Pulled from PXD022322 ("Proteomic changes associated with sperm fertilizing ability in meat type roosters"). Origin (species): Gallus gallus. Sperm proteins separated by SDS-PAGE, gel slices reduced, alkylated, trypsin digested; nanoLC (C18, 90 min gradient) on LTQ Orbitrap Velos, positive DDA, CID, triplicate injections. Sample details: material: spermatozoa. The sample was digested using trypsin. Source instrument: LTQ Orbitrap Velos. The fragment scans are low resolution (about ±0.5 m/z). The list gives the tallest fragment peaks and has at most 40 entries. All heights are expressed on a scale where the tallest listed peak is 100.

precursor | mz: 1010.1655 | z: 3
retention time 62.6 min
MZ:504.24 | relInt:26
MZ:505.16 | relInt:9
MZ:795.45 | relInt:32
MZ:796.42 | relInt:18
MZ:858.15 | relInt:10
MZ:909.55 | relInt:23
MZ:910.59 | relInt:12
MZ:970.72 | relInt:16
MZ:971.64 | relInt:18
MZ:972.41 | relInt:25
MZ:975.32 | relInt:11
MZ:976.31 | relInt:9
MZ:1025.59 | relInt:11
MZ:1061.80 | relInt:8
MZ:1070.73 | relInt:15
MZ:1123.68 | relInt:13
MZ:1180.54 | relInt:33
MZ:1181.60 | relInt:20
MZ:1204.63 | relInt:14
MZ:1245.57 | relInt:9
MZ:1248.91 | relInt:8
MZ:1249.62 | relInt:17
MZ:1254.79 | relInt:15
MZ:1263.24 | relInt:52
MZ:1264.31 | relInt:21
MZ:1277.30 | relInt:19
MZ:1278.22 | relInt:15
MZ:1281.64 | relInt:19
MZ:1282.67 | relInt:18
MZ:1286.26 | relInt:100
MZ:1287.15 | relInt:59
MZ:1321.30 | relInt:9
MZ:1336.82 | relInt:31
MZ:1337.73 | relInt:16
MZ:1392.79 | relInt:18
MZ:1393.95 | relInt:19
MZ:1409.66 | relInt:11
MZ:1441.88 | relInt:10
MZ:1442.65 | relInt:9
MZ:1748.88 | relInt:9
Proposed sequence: DKLTPNGYSLDQC[Propionamide]IQTGVDNPGHPFIK
Posterior probability: 70%
Neutral mass: 3027.475 Da
Peak assignments: [(504.24, "y4"), (795.45, "y7"), (909.55, "y8"), (1123.68, "y10"), (1281.64, "y12"), (1409.66, "y13"), (970.72, "y17^2+"), (1070.73, "y19^2+"), (1286.26, "y23^2+"), (1336.82, "y24^2+"), (1204.63, "b11"), (1263.24, "b23^2+"), (1441.88, "b26^2+"), (1277.30, "y23-H2O^2+"), (1180.54, "y11 or y21^2+"), (505.16, "y4 iso1"), (796.42, "y7 iso1"), (910.59, "y8 iso1"), (1282.67, "y12 iso1")]